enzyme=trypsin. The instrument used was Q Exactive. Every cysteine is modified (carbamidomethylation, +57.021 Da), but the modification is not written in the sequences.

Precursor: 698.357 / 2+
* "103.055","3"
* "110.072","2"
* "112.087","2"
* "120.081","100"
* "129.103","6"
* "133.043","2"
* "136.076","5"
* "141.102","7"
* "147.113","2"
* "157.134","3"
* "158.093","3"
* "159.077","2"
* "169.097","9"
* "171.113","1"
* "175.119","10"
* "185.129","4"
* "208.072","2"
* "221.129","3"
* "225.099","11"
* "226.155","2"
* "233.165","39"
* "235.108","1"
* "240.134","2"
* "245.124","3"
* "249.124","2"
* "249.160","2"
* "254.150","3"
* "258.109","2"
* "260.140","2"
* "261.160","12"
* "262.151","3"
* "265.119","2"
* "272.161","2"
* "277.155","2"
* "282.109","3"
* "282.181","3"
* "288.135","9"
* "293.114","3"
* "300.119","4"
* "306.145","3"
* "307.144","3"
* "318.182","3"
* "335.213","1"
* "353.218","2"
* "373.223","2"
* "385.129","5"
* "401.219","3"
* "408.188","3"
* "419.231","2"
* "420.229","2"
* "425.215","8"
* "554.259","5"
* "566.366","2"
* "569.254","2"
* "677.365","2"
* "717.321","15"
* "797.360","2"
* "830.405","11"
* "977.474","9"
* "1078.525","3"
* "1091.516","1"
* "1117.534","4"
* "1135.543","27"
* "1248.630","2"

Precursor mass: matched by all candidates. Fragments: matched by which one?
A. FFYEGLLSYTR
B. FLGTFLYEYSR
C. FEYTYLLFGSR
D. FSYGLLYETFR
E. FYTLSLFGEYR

Best fit: B
Totals of matched b and y ions: 2 for A, 13 for B, 3 for C, 3 for D and 2 for E.

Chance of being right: 0.90
Peaks accounted for: 112.087: immonium R-17, 120.081: immonium F, 136.076: immonium Y, 158.093: y1-17, 159.077: int. GT, 171.113: int. LG, 175.119: y1, 221.129: int. TF-28, 233.165: a2, 245.124: y2-17, 249.124: int. TF, 249.160: int. LY-28, 254.150: int. LGT-18, 261.160: b2, 262.151: y2, 265.119: int. YE-28, 272.161: int. LGT, 277.155: int. LY, 288.135: int. GTF-18, 293.114: int. YE, 306.145: int. GTF, 318.182: b3, 401.219: b4-18, 408.188: y3-17, 419.231: b4, 425.215: y3, 554.259: y4, 717.321: y5, 830.405: y6, 977.474: y7, 1078.525: y8, 1117.534: y9-18, 1135.543: y9, 1248.630: y10